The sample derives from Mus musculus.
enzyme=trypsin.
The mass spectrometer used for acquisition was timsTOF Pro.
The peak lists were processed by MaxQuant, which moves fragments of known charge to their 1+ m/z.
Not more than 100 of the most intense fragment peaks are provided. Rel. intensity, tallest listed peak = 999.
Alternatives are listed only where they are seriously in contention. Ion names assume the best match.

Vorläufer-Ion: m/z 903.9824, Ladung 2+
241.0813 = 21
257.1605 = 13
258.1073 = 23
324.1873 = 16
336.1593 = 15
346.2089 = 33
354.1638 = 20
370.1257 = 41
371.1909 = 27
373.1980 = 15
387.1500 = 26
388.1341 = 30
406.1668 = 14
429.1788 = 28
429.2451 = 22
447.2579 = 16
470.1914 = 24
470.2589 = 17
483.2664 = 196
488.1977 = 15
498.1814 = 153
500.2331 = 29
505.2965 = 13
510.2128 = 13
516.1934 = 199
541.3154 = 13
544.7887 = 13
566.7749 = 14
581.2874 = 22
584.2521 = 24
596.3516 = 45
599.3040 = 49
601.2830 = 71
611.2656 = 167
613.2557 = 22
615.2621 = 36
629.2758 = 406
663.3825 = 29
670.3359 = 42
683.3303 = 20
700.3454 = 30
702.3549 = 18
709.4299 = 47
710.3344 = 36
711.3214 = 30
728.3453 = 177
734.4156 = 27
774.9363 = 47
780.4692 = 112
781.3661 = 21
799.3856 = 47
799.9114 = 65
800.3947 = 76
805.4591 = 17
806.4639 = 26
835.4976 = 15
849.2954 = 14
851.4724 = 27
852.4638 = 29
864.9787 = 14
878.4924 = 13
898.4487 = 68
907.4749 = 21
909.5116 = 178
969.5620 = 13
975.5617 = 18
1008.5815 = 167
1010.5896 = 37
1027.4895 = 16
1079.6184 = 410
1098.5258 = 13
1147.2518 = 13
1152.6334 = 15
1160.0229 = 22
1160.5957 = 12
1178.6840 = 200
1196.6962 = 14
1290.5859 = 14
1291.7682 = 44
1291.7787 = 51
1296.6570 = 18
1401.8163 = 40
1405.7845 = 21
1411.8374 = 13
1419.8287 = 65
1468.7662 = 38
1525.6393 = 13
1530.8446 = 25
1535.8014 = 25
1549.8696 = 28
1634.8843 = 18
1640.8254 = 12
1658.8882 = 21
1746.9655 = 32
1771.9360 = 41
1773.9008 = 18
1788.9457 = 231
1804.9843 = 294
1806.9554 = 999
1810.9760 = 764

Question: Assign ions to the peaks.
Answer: 346.21: y(4), 483.27: y(5) +H, 596.35: y(6) +I, 709.43: y(7) +L, 780.47: y(8) +A, 909.51: y(9) +E, 1008.58: y(10) +V, 1079.62: y(11) +A, 1178.68: y(12) +V, 1291.77: y(13) +L, 1419.83: y(14) +Q, 774.94: y(15)^2 +E, 388.13: b(3) +EEE, 516.19: b(4) +Q, 629.28: b(5) +L, 728.35: b(6) +V, 799.39: b(7) +A, 898.45: b(8) +V, 1027.49: b(9) +E, 1098.53: b(10) +A, 257.16: y(3)-H2O, 1401.82: y(14)-H2O, 1530.84: y(15)-H2O, 241.08: b(2)-H2O, 370.13: b(3)-H2O, 498.18: b(4)-H2O, 611.27: b(5)-H2O, 710.33: b(6)-H2O, 711.32: b(6)-NH3, 781.37: b(7)-H2O, 488.20: a(4), 601.28: a(5), 700.35: a(6), 1806.96: precursor, 258.11: internal-EQ, 371.19: internal-EQL, 387.15: internal-EEQ, 470.26: internal-EQLV, 500.23: internal-EEQL

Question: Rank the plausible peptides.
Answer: EEEQLVAVEALIHAAGK
Posterior probability: 99%

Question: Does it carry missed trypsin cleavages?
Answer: No missed cleavages.